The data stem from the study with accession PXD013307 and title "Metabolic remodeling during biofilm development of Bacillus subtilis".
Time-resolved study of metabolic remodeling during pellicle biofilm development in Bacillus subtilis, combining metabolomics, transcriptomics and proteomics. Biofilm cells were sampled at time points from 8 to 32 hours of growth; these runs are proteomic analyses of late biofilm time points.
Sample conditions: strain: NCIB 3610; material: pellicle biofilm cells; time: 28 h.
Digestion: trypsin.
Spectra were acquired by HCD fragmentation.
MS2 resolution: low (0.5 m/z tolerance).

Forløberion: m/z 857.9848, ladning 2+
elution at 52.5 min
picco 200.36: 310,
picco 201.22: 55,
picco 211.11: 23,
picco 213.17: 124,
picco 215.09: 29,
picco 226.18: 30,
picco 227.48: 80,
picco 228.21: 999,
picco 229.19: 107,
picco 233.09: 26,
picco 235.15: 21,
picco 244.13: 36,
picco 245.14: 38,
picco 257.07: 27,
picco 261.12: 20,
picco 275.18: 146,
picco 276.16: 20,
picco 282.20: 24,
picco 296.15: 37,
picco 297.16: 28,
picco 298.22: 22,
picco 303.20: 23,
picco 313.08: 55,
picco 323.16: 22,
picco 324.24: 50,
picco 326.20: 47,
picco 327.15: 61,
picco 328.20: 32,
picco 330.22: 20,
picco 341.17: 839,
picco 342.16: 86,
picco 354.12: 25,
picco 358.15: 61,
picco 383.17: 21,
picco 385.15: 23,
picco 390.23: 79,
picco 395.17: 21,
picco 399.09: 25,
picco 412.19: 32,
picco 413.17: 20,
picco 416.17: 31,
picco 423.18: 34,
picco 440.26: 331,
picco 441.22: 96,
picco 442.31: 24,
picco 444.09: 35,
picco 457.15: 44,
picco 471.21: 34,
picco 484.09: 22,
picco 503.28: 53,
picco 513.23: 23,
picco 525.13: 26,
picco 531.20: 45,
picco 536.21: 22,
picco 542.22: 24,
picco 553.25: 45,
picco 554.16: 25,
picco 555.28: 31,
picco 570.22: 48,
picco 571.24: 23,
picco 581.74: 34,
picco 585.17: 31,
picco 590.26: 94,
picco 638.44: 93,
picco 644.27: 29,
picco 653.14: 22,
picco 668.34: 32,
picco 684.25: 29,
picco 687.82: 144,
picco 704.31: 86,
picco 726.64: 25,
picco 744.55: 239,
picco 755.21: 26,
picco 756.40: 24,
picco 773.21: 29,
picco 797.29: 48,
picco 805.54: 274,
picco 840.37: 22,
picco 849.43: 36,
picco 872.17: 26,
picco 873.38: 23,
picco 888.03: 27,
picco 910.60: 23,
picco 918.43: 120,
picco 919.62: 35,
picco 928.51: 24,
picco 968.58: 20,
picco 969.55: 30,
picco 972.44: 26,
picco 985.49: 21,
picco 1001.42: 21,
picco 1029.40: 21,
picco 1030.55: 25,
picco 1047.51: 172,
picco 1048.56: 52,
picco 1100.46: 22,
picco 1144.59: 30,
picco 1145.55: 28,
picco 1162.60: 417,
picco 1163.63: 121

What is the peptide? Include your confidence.
#1 NIIVLDEITNSLDKK (0.99)

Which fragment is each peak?
b2	228.21
b3	341.17
y10	1162.60
b4	440.26
y7	805.54
y13 2+	744.55
y9	1047.51
y2	275.18
y12 2+	687.82
y10 13C	1163.63
y8	918.43
b4 13C	441.22
y5	590.26
y11 2+	638.44
y6	704.31
y3	390.23
y4	503.28
y9 13C	1048.56
b3-NH3	324.24
b5	553.25
y8 13C	919.62
b4-NH3	423.18
b6	668.34
y10-H2O	1144.59
y9-NH3	1030.55
b8	910.60
b2-NH3	211.11
b3-H2O	323.16

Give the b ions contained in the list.
b2, b3, b4, b5, b6 and b8.

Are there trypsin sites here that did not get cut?
No cut occurred after K14, so the count is 1.

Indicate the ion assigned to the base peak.
m/z: 228.21 | Ion: b2 | Description: the first 2 residues (NI), charge 1+

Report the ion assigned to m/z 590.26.
At m/z 590.26: y5, corresponding to the last 5 residues (SLDKK), charge 1+.